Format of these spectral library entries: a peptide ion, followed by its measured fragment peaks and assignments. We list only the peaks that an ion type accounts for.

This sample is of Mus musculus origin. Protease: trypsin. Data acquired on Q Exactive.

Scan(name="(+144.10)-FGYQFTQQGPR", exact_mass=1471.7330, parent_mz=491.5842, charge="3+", mz=[686.358,640.321,585.311,568.285,512.263,484.268,457.252,440.225,329.193,292.178,255.145,175.119,158.093,145.108,136.076,120.081,101.071], abundance=[0.20,0.36,0.22,0.11,0.30,0.26,0.20,0.09,0.19,0.25,0.10,0.39,0.10,0.58,0.36,1.00,0.11], annotation=["y6","b4","y5","y5-NH3","b3","a3","y4","y4-NH3","y3","b1","y2-NH3","y1","y1-NH3","cleaved tag","imm Y","imm F","imm Q"])
Confidence: secure, 99%

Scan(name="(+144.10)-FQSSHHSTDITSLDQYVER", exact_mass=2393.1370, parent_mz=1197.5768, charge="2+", mz=[1664.788,1663.795,1527.730,1526.728,1509.722,1223.629,1110.537,1009.496,868.413,840.424,731.361,713.349,703.366,694.352,677.333,676.338,594.300,576.289,566.300,507.268,489.260,479.273,441.172,420.233,407.156,304.161,292.177,287.136,275.124,264.182,263.138,244.092,225.097,197.103,175.119,158.092,145.109,136.075,110.071], abundance=[0.18,0.10,0.26,0.20,0.13,0.33,0.09,0.23,0.19,0.23,0.27,0.39,0.43,1.00,0.27,0.15,0.44,0.77,0.21,0.36,0.34,0.11,0.22,0.36,0.14,0.25,0.52,0.11,0.15,0.14,0.10,0.10,0.14,0.13,0.79,0.10,0.39,0.10,0.46], annotation=["y14 iso1","y14","y13 iso1","y13","y13-NH3","y10","y9","y8","b6","a6","b5","b5-H2O","a5","y5","y5-NH3","y5-H2O","b4","b4-H2O","y4","b3","b3-H2O","a3","int. HSTD","b2","int. DQY","y2","b1","y2-NH3","int. HH","a1","int. YV","int. DQ","int. SH","int. SH-CO","y1","y1-NH3","cleaved tag","imm Y","imm H"])
Confidence: secure, 99%

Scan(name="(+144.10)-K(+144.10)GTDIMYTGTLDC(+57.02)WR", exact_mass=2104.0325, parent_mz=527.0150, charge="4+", mz=[1008.454,990.446,934.528,907.408,889.398,850.388,803.487,749.340,690.403,636.256,628.334,619.328,619.231,599.824,590.817,549.301,521.229,504.202,467.767,402.246,361.200,345.704,344.172,276.064,175.119,159.092,159.076,158.092,145.108,136.076,133.043,131.081,104.053], abundance=[0.02,0.05,0.21,0.10,0.07,0.05,0.25,0.23,0.23,0.61,0.05,0.03,0.02,0.03,0.11,0.10,0.39,0.04,0.43,0.60,0.08,1.00,0.06,0.04,0.19,0.10,0.03,0.04,0.04,0.48,0.02,0.03,0.07], annotation=["y8","y8-H2O","b6","y7","y7-H2O","y6","b5","y5","b4","y4","b9^2","b9-H2O^2","y4-NH3","b8^2","b8-H2O^2","b7^2","y3","y3-NH3","b6^2","b5^2","y2","b4^2","y2-NH3","int. DC(+57.02)","y1","imm W","int. GT","y1-NH3","cleaved tag","imm Y","imm C(cam)","int. GT-CO","imm M"])
Confidence: secure, 99%

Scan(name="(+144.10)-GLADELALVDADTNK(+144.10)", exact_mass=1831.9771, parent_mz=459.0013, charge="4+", mz=[906.461,814.443,807.396,790.377,789.386,743.406,692.369,674.360,630.322,621.332,603.323,602.328,506.306,501.279,405.258,388.232,386.252,328.186,315.214,302.099,291.214,287.220,243.134,215.139,215.102,213.159,202.130,187.108,187.071,185.165,185.128,159.076,157.133,145.108,102.055], abundance=[0.05,0.38,0.19,0.07,0.13,0.31,0.10,0.09,1.00,0.11,0.15,0.14,0.22,0.88,0.33,0.15,0.21,0.04,0.14,0.06,0.44,0.07,0.07,0.06,0.13,0.05,0.07,0.05,0.07,0.25,0.18,0.09,0.25,0.16,0.08], annotation=["y7","b7","y6","y6-NH3","y6-H2O","b6","y5","y5-H2O","b5","y4","y4-H2O","a5","y3","b4","y2","y2-NH3","b3","int. LVD","b2","int. DAD","y1","a2","int. EL","int. EL-CO","int. VD","int. LV","b1","int. VD-CO","int. AD","int. LV-CO","int. LA","int. AD-CO","int. LA-CO","cleaved tag","imm E"])
Confidence: secure, 99%

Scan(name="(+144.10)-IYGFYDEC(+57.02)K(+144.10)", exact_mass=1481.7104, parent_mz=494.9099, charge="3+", mz=[903.437,695.315,677.303,625.347,597.352,580.288,562.278,478.279,451.246,434.219,421.256,291.215,279.097,258.193,245.077,230.198,226.127,221.092,217.082,145.108,136.076,133.043,120.081,102.055], abundance=[0.06,0.14,0.05,0.24,0.38,0.14,0.18,0.41,0.44,0.03,0.05,0.58,0.07,0.15,0.05,0.07,0.04,0.16,0.05,0.29,1.00,0.11,0.23,0.07], annotation=["b6","y4","y4-H2O","b4","a4","y3","y3-H2O","b3","y2","y2-NH3","b2","y1","int. YD","b1","int. DE","a1","y2^2","int. YG","int. DE-CO","cleaved tag","imm Y","imm C(cam)","imm F","imm E"])
Confidence: secure, 99%

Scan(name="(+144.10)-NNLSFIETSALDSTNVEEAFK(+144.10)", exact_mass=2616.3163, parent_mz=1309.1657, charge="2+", mz=[1554.778,1467.732,1396.707,1283.630,1203.603,1168.595,1150.578,1081.560,1063.548,1045.538,980.515,962.506,866.476,833.466,805.469,767.406,749.393,720.379,702.369,692.384,638.363,620.350,573.310,555.300,545.317,509.320,486.279,472.204,469.254,458.284,438.283,418.157,373.195,345.200,291.214,259.152,231.157,229.118,201.123,145.109,120.081], abundance=[0.05,0.04,0.04,0.05,0.04,0.17,0.05,0.06,0.04,0.04,0.09,0.21,0.13,0.25,0.05,0.28,0.10,0.45,0.58,0.25,0.31,0.11,0.53,1.00,0.11,0.48,0.88,0.04,0.03,0.67,0.62,0.04,0.70,0.15,0.63,0.36,0.06,0.06,0.04,0.23,0.06], annotation=["y13","y12","y11","y10","b10-H2O","y9","b9","y8","b8","b8-H2O","y7","b7","y6","b6","a6","y5","y5-H2O","b5","b5-H2O","a5","y4","y4-H2O","b4","b4-H2O","a4","y3","b3","int. NVEE","b3-NH3","a3","y2","int. DSTN","b2","a2","y1","b1","a1","int. LD","int. LS","cleaved tag","imm F"])
Confidence: secure, 99%